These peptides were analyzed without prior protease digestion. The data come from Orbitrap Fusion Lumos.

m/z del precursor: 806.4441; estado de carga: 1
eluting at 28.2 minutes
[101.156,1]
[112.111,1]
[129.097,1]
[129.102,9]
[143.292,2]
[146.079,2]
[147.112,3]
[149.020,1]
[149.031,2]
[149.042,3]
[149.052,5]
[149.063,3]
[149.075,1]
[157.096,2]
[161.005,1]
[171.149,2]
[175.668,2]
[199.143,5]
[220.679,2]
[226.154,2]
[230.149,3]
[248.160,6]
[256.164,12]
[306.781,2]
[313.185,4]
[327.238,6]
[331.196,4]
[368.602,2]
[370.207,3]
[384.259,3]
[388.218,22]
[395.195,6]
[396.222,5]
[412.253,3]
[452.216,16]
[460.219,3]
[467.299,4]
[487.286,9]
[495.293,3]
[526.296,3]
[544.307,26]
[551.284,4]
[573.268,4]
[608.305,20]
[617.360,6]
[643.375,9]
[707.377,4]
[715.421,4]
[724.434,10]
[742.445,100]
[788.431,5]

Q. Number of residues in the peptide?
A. A total of 8 residues.

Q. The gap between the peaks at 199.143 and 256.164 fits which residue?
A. It works out to 57.021, which fits glycine (G) (residue mass 57.021).

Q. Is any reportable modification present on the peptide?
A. Yes, it carries oxidation on M6.

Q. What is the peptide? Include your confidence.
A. VVGVGM(ox)TK (very strong, 99%)

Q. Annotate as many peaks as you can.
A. 742.445 [parent-CH4SO] | 544.307 [y6-CH4SO] | 388.218 [y4-CH4SO] | 608.305 [y6] | 452.216 [y4] | 256.164 [b3] | 129.102 [y1-H2O] | 643.375 [y7-CH4SO] | 487.286 [y5-CH4SO] | 395.195 [y3] | 248.160 [y2] | 199.143 [b2] | 788.431 [parent-H2O] | 707.377 [y7] | 331.196 [y3-CH4SO] | 551.284 [y5] | 313.185 [internal VGVG] | 230.149 [y2-H2O] | 384.259 [a5] | 412.253 [b5] | 147.112 [y1] | 495.293 [b6-CH4SO] | 171.149 [a2]

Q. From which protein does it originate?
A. Sterol carrier protein 2 (SCP2, P22307), residues 16 to 23.

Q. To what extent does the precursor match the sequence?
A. Using the theoretical m/z of 806.4441, one obtains an error of +0.1 ppm.